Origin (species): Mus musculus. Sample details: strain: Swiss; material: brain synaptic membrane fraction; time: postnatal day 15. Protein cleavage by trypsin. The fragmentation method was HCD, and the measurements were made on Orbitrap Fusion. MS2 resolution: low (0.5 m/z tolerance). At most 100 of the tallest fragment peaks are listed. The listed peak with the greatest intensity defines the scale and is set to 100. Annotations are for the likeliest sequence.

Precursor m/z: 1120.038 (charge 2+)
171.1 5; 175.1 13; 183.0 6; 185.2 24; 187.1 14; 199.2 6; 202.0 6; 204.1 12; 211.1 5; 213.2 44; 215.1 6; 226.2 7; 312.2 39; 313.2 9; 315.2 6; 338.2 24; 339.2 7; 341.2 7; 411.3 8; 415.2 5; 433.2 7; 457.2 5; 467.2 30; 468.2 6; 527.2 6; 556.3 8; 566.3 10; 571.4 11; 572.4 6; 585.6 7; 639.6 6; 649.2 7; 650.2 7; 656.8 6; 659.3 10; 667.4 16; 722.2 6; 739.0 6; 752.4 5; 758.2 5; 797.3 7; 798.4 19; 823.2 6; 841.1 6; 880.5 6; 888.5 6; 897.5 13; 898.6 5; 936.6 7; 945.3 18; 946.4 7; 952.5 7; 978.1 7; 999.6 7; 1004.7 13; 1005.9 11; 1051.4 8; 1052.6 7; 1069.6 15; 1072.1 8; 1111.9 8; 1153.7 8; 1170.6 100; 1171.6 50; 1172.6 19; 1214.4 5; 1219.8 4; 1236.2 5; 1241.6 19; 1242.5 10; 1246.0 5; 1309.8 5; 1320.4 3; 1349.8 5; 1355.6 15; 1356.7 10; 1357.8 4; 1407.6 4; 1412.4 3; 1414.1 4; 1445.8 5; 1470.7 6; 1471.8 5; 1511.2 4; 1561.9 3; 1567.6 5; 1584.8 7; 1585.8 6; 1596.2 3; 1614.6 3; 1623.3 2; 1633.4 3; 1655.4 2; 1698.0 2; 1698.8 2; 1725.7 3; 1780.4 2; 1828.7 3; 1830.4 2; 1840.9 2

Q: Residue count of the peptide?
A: Residues: 19.

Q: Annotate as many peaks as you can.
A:
175.1 → y1
338.2 → y2
467.2 → y3
566.3 → y4
667.4 → y5
798.4 → y6
945.3 → y7
1170.6 → y9
1241.6 → y10
1355.6 → y11
1470.7 → y12
1584.8 → y13
1828.7 → y15
213.2 → b2
312.2 → b3
411.3 → b4
1069.6 → b10
1567.6 → y13-NH3
752.4 → b7-NH3
185.2 → a2
1111.9 → precursor-NH3^2
468.2 → y3 iso1
946.4 → y7 iso1
1171.6 → y9 iso1
1242.5 → y10 iso1
1356.7 → y11 iso1
1471.8 → y12 iso1
1585.8 → y13 iso1

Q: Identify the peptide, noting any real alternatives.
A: VIVVDENDNAPQFMTVEYR
Confidence: near certain

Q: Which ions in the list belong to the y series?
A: y1, y2, y3, y4, y5, y6, y7, y9, y10, y11, y12, y13 and y15.